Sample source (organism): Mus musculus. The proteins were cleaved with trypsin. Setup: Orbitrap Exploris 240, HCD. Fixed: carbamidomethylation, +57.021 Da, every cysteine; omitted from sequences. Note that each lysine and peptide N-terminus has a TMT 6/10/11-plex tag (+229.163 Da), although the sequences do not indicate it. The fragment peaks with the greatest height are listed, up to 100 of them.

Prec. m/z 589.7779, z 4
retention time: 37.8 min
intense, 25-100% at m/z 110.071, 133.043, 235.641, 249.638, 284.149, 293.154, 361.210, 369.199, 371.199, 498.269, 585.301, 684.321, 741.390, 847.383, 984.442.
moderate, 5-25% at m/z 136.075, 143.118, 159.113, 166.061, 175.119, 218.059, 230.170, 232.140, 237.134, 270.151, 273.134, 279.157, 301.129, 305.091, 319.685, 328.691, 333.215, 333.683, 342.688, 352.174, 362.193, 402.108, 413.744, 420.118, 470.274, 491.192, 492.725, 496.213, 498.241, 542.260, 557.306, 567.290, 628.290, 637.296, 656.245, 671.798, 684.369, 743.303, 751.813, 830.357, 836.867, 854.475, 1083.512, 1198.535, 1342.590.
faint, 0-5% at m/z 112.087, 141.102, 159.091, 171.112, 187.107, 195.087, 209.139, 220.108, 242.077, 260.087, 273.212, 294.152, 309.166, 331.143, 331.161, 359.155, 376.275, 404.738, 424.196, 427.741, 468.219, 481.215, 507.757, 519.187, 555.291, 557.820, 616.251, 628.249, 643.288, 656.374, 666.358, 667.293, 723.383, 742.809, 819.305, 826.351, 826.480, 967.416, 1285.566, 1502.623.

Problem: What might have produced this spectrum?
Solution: {"MHSVGICGSDVHYWEHGR": "confident"}

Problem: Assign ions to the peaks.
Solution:
mz,ion
175.119,y1 +R
232.140,y2 +G
369.199,y3 +H
498.241,y4 +E
684.321,y5 +W
847.383,y6 +Y
424.196,y6(2+)
984.442,y7 +H
492.725,y7(2+)
1083.512,y8 +V
542.260,y8(2+)
1198.535,y9 +D
1285.566,y10 +S
643.288,y10(2+)
1342.590,y11 +G
671.798,y11(2+)
1502.623,y12 +C
751.813,y12(2+)
836.867,y14(2+) +GI
361.210,b1 +M
498.269,b2 +H
249.638,b2(2+)
585.301,b3 +S
293.154,b3(2+)
684.369,b4 +V
342.688,b4(2+)
741.390,b5 +G
371.199,b5(2+)
854.475,b6 +I
427.741,b6(2+)
507.757,b7(2+) +C
637.296,b10(2+) +GSD
352.174,y3-NH3
481.215,y4-NH3
667.293,y5-NH3
830.357,y6-NH3
967.416,y7-NH3
742.809,y12-H2O(2+)
743.303,y12-NH3(2+)
567.290,b3-H2O
284.149,b3-H2O(2+)
666.358,b4-H2O
333.683,b4-H2O(2+)
723.383,b5-H2O
362.193,b5-H2O(2+)
628.290,b10-H2O(2+)
333.215,a1
470.274,a2
557.306,a3
656.374,a4
826.480,a6
143.118,int. GI-CO
159.113,int. SV-CO
171.112,int. GI
187.107,int. SV
195.087,int. HG
209.139,int. VH-CO
218.059,int. CG
237.134,int. VH
242.077,int. GSD-H2O
260.087,int. GSD
273.134,int. HY-CO
301.129,int. HY
305.091,int. CGS
331.143,int. GIC
359.155,int. GSDV
420.118,int. CGSD
616.251,int. HYWE
110.071,immonium H
112.087,immonium R-NH3
133.043,immonium C(cam)
136.075,immonium Y
159.091,immonium W
230.170,tag ion

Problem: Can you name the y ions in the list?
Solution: y1, y2, y3, y4, y5, y6, y7, y8, y9, y10, y11, y12 and y14.

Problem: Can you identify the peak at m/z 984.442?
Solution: Peak at m/z 984.442, assigned y7: the last 7 residues (HYWEHGR), charge 1+.

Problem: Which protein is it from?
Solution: Sorbitol dehydrogenase (Sord, Q64442), residues 39 to 56.